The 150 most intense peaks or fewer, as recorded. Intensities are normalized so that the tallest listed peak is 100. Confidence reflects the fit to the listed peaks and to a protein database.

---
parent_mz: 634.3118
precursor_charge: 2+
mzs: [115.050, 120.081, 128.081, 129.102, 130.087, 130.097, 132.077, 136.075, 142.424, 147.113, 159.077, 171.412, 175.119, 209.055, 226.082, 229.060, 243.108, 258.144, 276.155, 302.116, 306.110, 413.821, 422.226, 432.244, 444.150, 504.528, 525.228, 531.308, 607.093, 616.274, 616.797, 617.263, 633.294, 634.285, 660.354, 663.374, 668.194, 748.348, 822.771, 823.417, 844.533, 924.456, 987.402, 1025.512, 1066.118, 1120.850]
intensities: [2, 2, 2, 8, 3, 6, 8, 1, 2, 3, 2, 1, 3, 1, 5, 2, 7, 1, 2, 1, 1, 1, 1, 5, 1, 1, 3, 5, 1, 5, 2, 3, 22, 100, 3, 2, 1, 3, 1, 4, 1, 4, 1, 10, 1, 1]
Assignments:
m/z 129.102: y1-18
m/z 130.087: y1-17
m/z 136.075: imm. Y
m/z 147.113: y1
m/z 226.082: b2-17
m/z 243.108: b2
m/z 258.144: y2-18
m/z 276.155: y2
m/z 432.244: y4
m/z 531.308: y5
m/z 660.354: y6
m/z 823.417: y7
m/z 924.456: y8
m/z 1025.512: y9
Call: NQTTYEVGVEK
ID confidence: 0.99
Mods: none; Chemical formula: C54H86N14O21; Monoisotopic mass: 1266.6092 Da; Precursor mass error: -0.1 ppm; Matched intensity: 24%; Species: Flavobacterium johnsoniae; Measured neutral mass: 1266.609 Da; Order taken from the database: N1-Q2, G8-V9

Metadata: Species: Flavobacterium johnsoniae. Sample details: strain: CJ1827 (streptomycin-resistant derivative of ATCC 17061); material: cell lysate; medium: Casitone Yeast Extract (CYE); extract: anti-GFP co-immunoprecipitation after DSSO cross-linking. Digest: trypsin. Acquisition instrument: Q Exactive Plus. Peaks come from MaxQuant's processed lists, in which most multiply charged fragments are given as 1+.